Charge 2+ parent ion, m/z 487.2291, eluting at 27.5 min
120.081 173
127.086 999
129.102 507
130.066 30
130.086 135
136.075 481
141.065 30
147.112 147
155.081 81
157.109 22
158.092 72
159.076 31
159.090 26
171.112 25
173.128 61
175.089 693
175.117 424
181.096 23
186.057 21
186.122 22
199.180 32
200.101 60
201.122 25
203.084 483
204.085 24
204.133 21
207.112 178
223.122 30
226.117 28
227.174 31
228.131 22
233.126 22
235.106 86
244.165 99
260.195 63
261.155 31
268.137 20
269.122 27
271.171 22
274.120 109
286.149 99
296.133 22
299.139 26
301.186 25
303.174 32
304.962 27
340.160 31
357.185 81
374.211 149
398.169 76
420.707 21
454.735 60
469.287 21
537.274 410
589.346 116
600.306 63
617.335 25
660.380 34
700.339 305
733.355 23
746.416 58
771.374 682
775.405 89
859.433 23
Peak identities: {"a2+": 175.089, "y6+": 771.374, "b2+": 203.084, "imm Y": 136.075, "y1+": 175.117, "y4+": 537.274, "y5+": 700.339, "internal AY-CO": 207.112, "y3+": 374.211, "b3+": 274.120, "y2-NH3+": 286.149, "internal AY": 235.106, "y3-NH3+": 357.185, "internal AYY": 398.169, "y1-NH3+": 158.092, "internal AQ": 200.101, "y2+": 303.174, "y1-H2O+": 157.109}
Call: AMAYYAQR - 99%
Modified residues: none | Elemental formula: C43H64N12O12S | Matched intensity: 56% | Cleavages seen: 6 of 7 | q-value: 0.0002 | Precursor neutral mass: 972.444 Da

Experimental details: The sample was sourced from Mus musculus. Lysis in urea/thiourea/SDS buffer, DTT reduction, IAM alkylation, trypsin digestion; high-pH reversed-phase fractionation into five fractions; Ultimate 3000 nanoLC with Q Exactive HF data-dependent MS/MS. Sample conditions: material: male germ cells; fraction: fraction 3. Digestion protease: trypsin. MS2 spectra: HCD, acquired on Q Exactive HF.